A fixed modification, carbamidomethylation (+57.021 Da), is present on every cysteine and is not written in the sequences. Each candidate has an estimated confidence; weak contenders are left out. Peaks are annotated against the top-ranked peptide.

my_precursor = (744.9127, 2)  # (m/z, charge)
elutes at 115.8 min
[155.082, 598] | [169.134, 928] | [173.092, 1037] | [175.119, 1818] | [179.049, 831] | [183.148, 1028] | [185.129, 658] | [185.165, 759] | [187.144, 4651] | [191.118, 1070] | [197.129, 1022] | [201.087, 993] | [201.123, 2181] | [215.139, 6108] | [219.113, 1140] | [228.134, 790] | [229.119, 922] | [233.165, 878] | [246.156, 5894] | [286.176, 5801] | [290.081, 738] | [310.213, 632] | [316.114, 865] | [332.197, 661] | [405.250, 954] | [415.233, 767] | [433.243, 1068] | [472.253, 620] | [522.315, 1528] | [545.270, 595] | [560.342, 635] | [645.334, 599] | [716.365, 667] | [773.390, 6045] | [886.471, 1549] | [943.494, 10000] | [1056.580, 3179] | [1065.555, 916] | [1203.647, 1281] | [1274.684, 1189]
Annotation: {"175.119": "y1", "246.156": "y2", "645.334": "y6", "716.365": "y7", "773.390": "y8", "886.471": "y9", "943.494": "y10", "472.253": "y10²⁺", "1056.580": "y11", "1203.647": "y12", "1274.684": "y13", "215.139": "b2", "286.176": "b3", "433.243": "b4", "197.129": "b2-H2O", "415.233": "b4-H2O", "187.144": "a2", "405.250": "a4", "185.129": "int(LA)", "191.118": "int(AF-CO)", "219.113": "int(AF)", "228.134": "int(NL)", "332.197": "int(LAF)"}
Best candidate: TLAFIGIGANLGDAR
Est. probability: 0.99
Formula: C66H109N19O20; Monoisotopic mass: 1487.8096 Da; Intensity explained: 78%; Bonds covered: 10 of 14; Organism: Cupriavidus metallidurans; Neutral mass: 1487.811 Da; Order taken from the database: T1-L2, N10-D13

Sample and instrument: The sample comes from Cupriavidus metallidurans CH34. Sample details: medium: Tris-buffered mineral salt medium with sodium gluconate. Digestion: trypsin. Acquisition details: instrument Orbitrap Exploris 480, fragmentation HCD.